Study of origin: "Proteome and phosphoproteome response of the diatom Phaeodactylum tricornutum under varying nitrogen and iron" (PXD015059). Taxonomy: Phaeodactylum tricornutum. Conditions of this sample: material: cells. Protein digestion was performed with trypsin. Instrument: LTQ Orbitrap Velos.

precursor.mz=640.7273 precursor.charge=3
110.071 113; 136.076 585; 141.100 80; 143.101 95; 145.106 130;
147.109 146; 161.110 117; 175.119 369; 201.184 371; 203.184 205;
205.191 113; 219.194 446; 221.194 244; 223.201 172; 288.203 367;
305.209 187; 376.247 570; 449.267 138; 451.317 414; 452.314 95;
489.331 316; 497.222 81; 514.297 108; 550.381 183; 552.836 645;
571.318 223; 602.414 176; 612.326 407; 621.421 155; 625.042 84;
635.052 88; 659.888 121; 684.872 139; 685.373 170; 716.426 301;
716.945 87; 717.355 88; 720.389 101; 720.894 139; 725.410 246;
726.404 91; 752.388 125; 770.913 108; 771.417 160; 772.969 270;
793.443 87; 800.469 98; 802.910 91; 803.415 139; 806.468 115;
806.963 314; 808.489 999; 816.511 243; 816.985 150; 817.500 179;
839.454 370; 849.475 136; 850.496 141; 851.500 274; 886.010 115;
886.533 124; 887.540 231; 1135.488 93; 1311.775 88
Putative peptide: [iTRAQ8plex]-AILVDTK[iTRAQ8plex]GPEIR, 99%
Chemical formula: C72[13C]14H150N22[15N]2O24 | Monoisotopic mass: 1919.1665 Da | Mass error: -3.4 ppm | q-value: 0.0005 | Measured neutral mass: 1919.160 Da | Order not fixed by the main ion series: V4-D5, T6-K7, P9-E10
Labelled peaks: b(10)-NH3^2 at 808.49, y(7)^2 at 552.84, b(1) at 376.25, y(1) at 175.12, y(2) at 288.20, b(2) at 489.33, y(10)^2 at 716.43, y(11)^2 at 772.97, b(5) at 816.51, y(5) at 571.32, intact tag at 305.21, b(3) at 602.41, b(10)^2 at 816.99, y(9)^2 at 659.89, y(4) at 514.30, parent-NH3^3 at 635.05